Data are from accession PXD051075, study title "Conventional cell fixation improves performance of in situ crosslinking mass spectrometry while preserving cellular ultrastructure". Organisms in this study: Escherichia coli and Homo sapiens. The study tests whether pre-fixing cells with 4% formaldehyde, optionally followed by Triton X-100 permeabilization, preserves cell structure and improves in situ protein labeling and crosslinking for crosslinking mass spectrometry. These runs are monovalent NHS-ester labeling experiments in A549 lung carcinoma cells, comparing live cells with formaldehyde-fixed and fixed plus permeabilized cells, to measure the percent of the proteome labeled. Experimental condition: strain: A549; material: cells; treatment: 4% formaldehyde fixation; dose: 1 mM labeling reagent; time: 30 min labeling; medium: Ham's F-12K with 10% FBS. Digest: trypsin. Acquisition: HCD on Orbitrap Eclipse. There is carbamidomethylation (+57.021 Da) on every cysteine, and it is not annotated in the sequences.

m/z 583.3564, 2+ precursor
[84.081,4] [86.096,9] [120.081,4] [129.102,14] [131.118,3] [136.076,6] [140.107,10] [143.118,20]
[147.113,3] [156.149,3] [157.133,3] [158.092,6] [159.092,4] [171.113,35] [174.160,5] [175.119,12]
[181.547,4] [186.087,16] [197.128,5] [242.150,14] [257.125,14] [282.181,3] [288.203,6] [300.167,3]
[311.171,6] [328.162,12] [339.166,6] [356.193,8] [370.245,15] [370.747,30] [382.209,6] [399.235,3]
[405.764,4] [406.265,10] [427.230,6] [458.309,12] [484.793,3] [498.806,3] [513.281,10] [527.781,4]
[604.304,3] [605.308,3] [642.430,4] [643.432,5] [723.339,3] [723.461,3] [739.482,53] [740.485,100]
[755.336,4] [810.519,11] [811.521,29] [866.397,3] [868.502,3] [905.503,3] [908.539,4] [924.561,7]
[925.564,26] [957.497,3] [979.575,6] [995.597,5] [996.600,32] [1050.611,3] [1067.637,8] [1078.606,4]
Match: VAANAPK[+56.0262]GILR (prob. 90%)
Modifications: propionylation on K7
Molecular formula: C52H92N16O14
Calculated mass: 1164.6979 Da
Error: +0.3 ppm
Backbone bonds with an ion: 8 of 10
Order taken from the database: V1-A2, G8-I9
Annotation:
175.12 y1
288.20 y2
458.31 y4
642.43 y5
739.48 y6
370.25 y6 2+
810.52 y7
405.76 y7 2+
924.56 y8
995.60 y9
171.11 b2
242.15 b3
356.19 b4
427.23 b5
158.09 y1-NH3
339.17 b4-NH3
143.12 a2
399.24 a5
257.13 int. AAN
328.16 int. AANA
86.10 L/I immonium